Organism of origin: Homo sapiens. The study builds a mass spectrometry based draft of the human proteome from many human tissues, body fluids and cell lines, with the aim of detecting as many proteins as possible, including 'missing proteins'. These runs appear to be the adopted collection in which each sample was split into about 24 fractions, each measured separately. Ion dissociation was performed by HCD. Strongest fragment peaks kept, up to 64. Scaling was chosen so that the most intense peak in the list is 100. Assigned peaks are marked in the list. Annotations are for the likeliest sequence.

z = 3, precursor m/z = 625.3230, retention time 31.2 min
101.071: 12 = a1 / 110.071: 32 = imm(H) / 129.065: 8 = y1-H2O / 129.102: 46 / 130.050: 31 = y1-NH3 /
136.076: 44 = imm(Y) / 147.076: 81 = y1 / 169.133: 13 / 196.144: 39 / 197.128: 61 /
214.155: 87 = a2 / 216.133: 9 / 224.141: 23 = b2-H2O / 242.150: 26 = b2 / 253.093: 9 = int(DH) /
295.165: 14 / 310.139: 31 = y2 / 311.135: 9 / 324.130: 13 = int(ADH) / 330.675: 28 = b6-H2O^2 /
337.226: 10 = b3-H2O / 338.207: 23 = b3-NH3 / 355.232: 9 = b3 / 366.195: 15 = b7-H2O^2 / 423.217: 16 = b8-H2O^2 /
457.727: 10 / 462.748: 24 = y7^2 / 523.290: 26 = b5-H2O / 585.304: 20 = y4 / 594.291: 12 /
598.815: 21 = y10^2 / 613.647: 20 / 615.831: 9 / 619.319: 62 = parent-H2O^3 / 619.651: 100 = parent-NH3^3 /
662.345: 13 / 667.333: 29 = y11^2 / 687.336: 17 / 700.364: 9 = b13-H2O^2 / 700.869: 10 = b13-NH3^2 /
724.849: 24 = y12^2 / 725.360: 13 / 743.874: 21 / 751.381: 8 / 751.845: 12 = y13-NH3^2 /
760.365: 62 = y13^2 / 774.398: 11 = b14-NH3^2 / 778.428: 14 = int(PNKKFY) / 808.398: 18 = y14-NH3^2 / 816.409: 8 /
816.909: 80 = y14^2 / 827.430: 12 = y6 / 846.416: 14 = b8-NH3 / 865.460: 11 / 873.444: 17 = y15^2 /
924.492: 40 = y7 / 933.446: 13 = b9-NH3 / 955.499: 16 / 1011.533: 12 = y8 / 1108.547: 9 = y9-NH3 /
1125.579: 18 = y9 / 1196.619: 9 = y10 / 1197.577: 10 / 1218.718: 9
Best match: QLLADHANSPNKKFYQ
Posterior probability: 99%
Mods: none; Formula: C84H128N24O25; Precursor mass error: -0.6 ppm; Matched intensity: 76%; Protein: Trifunctional enzyme subunit alpha, mitochondrial (HADHA, P40939); Position in protein: 748-763; Organism: Homo sapiens